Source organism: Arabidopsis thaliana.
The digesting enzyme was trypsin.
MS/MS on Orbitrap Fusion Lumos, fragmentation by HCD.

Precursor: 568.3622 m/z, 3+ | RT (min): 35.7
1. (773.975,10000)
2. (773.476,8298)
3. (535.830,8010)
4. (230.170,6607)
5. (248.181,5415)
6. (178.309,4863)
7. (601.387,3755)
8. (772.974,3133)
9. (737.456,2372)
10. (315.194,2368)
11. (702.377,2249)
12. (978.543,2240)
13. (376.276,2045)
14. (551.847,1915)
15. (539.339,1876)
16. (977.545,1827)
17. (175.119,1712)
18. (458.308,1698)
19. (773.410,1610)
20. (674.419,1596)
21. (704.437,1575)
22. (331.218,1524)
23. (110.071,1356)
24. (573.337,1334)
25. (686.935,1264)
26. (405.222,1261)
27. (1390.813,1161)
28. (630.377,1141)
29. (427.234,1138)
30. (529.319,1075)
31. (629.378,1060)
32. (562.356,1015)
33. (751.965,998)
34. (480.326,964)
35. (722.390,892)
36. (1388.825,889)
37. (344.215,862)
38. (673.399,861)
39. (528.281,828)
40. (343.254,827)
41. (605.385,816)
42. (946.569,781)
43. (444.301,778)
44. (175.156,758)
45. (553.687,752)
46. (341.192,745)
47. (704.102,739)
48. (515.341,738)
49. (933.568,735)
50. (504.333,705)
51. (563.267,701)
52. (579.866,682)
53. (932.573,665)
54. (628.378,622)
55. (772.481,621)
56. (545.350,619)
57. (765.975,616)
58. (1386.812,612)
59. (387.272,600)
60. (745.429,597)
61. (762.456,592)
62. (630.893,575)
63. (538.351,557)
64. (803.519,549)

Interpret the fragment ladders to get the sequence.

Precursor (3+) at m/z 568.3622: neutral mass 1702.065 Da.

The y ladder begins at 19.018 (water plus a proton) and is read from the C-terminus:
y1 376.276: +357.258 = K(+229.16)
y2 504.333: +128.057 = Q
y3 601.387: +97.054 = P
From the final y ion to the full peptide (MH+): 1101.69 = a gap, left open

Reading the b ions from the N-terminus, with a proton (1.007) as the start:
b1 331.218: +330.211 = T with the terminal +229.16
b2 444.301: +113.083 = L/I
b3 545.350: +101.049 = T
b5 745.429: +200.079 = a gap that may be A + E (this step gives no order)

Given the precursor mass, the b ion at 745.429 and the y ion at 601.387 break bonds that are 357.26 apart: K(+229.16)

What the steps support is (+229.16)-TLT(200.079 Da)K(+229.16)PQK(+229.16); they leave the rest open. I and L are not distinguished.

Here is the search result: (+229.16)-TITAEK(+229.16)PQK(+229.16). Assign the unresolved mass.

The gap of 200.079 is AE, calculated 200.080.
Whole peptide: calculated 1702.060 Da, measured 1702.065.

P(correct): 0.99
Ion assignments: 230.170: whole tag; 331.218: b1; 376.276: y1; 444.301: b2; 504.333: y2; 535.830: y5-17^2; 545.350: b3; 551.847: b6^2; 562.356: precursor-18^3; 579.866: y6^2; 601.387: y3; 686.935: y8^2; 745.429: b5